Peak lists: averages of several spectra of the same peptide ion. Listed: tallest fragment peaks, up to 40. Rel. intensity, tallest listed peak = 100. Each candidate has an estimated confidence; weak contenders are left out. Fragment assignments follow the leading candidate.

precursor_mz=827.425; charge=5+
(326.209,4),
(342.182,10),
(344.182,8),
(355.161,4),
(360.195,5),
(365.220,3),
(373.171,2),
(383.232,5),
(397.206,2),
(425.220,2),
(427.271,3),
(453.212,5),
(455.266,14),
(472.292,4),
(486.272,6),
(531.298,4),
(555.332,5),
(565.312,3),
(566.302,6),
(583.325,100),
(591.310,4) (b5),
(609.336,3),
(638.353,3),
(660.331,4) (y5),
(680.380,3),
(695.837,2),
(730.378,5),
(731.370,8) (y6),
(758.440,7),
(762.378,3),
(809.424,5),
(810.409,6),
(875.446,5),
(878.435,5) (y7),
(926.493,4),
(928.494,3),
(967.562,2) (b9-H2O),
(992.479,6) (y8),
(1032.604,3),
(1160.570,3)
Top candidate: SYLNIPAIISAAEITGAVAIHPGYGFLSENANFAEQVER [60%]

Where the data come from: The sample was taken from Escherichia coli. The data were collected using HCD fragmentation.